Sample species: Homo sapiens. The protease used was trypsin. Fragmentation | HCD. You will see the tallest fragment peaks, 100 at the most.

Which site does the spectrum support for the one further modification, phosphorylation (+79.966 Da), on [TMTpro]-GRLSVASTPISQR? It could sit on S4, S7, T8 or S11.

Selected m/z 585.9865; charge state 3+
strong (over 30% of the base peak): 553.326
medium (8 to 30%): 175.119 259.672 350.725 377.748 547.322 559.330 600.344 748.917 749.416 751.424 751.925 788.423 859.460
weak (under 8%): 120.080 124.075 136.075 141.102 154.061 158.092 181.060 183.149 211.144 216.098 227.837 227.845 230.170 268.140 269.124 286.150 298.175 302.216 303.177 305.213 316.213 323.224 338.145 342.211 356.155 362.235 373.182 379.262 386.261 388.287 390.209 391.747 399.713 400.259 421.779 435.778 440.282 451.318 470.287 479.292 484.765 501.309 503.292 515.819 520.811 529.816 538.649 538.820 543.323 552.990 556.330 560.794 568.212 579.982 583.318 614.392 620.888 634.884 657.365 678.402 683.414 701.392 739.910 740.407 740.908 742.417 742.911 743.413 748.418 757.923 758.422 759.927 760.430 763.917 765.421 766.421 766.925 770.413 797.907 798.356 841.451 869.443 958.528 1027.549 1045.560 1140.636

The modification is placed on S4, which gives [TMTpro]-GRLS[Phospho]VASTPISQR. Compatible with y7 at 788.423, y8 at 859.460 and y9 at 958.528: S4. Not compatible: S7. The signal assigned to y7 at 788.423, y8 at 859.460 and y9 at 958.528 is compatible with S4 and not with T8. Agreement with y5 at 600.344, y7 at 788.423 and y8 at 859.460 is found for S4 but not for S11.

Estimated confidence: almost certain, 99%
Fragment annotation: {"158.092": "y1-17", "175.119": "y1", "183.149": "int. PI-28", "211.144": "int. PI", "216.098": "int. SQ", "259.672": "b2^2+", "286.150": "y2-17", "298.175": "int. PIS", "303.177": "y2", "305.213": "tag ion", "316.213": "b3^2+", "350.725": "b4-98^2+", "362.235": "b1", "373.182": "y3-17", "390.209": "y3", "399.713": "b4^2+", "400.259": "b5-98^2+", "435.778": "b6-98^2+", "479.292": "b7-98^2+", "484.765": "b6^2+", "501.309": "b2-17", "503.292": "y4", "529.816": "b8-98^2+", "553.326": "prec-98^3+", "579.982": "prec-18^3+", "583.318": "y5-17", "600.344": "y5", "614.392": "b3-17", "634.884": "b10-98^2+", "678.402": "b11-98^2+", "701.392": "y6", "770.413": "y7-18", "788.423": "y7", "841.451": "y8-18", "859.460": "y8", "958.528": "y9", "1027.549": "y10-98", "1140.636": "y11-98"}